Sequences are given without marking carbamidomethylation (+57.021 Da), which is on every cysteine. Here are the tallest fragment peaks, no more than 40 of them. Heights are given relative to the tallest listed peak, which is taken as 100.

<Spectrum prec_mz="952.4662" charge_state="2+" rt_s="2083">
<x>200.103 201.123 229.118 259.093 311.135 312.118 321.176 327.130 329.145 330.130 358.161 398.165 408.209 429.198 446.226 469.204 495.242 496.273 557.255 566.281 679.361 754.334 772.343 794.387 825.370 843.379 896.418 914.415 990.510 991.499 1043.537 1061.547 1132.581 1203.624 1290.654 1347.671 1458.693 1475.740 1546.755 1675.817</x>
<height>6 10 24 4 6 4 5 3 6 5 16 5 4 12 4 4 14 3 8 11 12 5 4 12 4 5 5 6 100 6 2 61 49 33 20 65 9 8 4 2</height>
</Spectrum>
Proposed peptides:
1) VEEAQGSAAAPVDLASSSSK | high
Modifications: none
Formula: C78H130N22O33
Theoretical neutral mass: 1902.9171 Da
Error: +0.4 ppm
Cleavages seen: 15 of 19
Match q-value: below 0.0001
Organism: Sordaria macrospora
Order taken from the database: V1-E2, P11-V12, S18-K20
Ion assignments: 200.103 (internal-AQ); 201.123 (a2); 229.118 (b2); 259.093 (internal-EE); 311.135 (internal-EAQ-H2O); 312.118 (internal-EEA-H2O); 321.176 (y3); 329.145 (internal-EAQ); 330.130 (internal-EEA); 358.161 (b3); 408.209 (y4); 429.198 (b4); 495.242 (y5); 496.273 (internal-PVDLA); 557.255 (b5); 566.281 (y6); 679.361 (y7); 754.334 (b8-H2O); 772.343 (b8); 794.387 (y8); 825.370 (b9-H2O); 843.379 (b9); 896.418 (b10-H2O); 914.415 (b10); 990.510 (y10); 1043.537 (y11-H2O); 1061.547 (y11); 1132.581 (y12); 1203.624 (y13); 1290.654 (y14); 1347.671 (y15); 1458.693 (y16-NH3); 1475.740 (y16); 1546.755 (y17); 1675.817 (y18)

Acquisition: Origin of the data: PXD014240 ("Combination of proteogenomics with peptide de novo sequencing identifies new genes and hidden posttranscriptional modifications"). Sample species: Sordaria macrospora. Sample conditions: strain: R19027 (wild type); genotype: wild type; genome: PRJNA391581; material: mycelium; time: 7 days; medium: BMM liquid medium; method: trypsin digestion, pH 8. For digestion, trypsin was used.